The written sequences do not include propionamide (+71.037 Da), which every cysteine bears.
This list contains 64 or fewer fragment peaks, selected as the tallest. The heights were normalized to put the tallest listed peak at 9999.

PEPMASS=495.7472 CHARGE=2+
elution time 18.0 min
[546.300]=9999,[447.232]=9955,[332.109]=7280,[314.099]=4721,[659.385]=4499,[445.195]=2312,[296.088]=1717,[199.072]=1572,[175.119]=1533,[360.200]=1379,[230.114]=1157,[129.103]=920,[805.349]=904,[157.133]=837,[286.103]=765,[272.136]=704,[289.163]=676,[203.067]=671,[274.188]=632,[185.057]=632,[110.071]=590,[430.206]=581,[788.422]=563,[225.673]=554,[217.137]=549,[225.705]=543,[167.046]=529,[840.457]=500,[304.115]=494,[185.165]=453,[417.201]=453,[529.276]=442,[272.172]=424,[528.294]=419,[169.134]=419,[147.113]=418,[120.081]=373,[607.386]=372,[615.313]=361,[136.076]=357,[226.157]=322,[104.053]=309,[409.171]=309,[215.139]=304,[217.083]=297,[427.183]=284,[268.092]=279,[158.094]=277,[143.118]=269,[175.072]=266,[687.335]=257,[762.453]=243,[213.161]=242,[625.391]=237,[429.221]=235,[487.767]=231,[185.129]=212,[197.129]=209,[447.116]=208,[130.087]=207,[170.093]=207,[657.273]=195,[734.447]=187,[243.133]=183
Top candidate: (fo)-SSELVSANR
Probability correct: 90%
Calculated mass: 989.4778 Da
Mass error: +2.1 ppm
Protein: Antithrombin-III (SERPINC1, P41361)
Measured neutral mass: 989.480 Da
Residues whose order the peaks leave open: S1-S2
Matched peaks: {"158.094": "y1-NH3", "175.072": "a2", "175.119": "y1", "185.057": "b2-H2O", "185.165": "internal LV-CO", "199.072": "internal SE-H2O", "203.067": "b2", "213.161": "internal LV", "215.139": "internal EL-CO", "217.083": "internal SE", "243.133": "internal EL", "272.136": "y2-NH3", "289.163": "y2", "304.115": "a3", "314.099": "b3-H2O", "332.109": "b3", "360.200": "y3", "417.201": "a4", "427.183": "b4-H2O", "429.221": "y4-H2O", "430.206": "y4-NH3", "445.195": "b4", "447.232": "y4", "528.294": "y5-H2O", "529.276": "y5-NH3", "546.300": "y5", "659.385": "y6", "788.422": "y7"}

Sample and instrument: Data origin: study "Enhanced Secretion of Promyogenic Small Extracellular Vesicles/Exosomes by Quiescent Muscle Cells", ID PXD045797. Species of origin: Mus musculus. Experimental condition: strain: C2C12A2 myoblast subclone; material: small extracellular vesicles (exosomes) from culture supernatant; extract: ultracentrifugation exosome pellet, SDS-PAGE in-gel trypsin digest. Peptides were produced with trypsin as the protease. MS2 spectra: HCD, acquired on Orbitrap Exploris 240.